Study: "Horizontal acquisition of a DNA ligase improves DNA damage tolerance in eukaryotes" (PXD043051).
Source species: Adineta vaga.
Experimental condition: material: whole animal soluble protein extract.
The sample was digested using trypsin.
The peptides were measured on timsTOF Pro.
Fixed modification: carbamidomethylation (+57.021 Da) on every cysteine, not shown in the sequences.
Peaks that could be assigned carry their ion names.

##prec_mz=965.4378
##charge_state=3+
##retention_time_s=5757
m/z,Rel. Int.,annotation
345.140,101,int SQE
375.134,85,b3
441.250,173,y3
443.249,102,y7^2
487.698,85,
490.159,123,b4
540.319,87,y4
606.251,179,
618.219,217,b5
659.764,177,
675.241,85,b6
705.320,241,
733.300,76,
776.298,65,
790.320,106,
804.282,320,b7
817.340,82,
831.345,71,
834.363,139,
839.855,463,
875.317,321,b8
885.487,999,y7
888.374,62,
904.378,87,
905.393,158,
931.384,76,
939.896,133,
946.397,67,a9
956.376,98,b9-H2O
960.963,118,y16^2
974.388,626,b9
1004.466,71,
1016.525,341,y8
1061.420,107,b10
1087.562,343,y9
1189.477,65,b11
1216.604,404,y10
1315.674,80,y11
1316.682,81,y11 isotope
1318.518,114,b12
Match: CDVDQGEAVSQEFNVEAMPTFVFFK (high)
Modifications: only the fixed ones
Formula: C129H188N30O42S2
Theoretical neutral mass: 2893.2939 Da
Backbone bonds with an ion: 17 of 24
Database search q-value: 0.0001
From protein: Thioredoxin (BJG266_LOCUS42777, A0A813ZV56)
Residues: 61-85
Stretches of unproven order: C1-V3, F13-N14, P19-F21, F23-K25